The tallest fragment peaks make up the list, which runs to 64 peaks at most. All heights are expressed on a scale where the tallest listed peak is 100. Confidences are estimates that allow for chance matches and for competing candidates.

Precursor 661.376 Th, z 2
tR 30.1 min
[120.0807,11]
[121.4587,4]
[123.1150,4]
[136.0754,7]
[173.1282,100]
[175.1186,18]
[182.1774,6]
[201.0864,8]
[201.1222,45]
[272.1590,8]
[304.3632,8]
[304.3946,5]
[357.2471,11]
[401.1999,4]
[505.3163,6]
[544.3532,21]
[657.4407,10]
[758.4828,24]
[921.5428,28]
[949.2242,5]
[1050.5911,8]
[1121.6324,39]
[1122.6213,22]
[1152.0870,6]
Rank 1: TVAEYTLGALKR (confident, 99%)
Modified residues: none
Bond coverage: 7 of 11
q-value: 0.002
Measured neutral mass: 1320.737 Da
Annotated peaks: {"y1": 175.1186, "y5": 544.3532, "y6": 657.4407, "y7": 758.4828, "y8": 921.5428, "y9": 1050.5911, "y10": 1121.6324, "b2": 201.1222, "b3": 272.1590, "b4": 401.1999, "a2": 173.1282, "int(AE)": 201.0864, "imm(Y)": 136.0754}

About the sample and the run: organism=Prorocentrum donghaiense. Proteins were proteolysed with trypsin. Mass spectrometer Q Exactive HF, fragmentation HCD.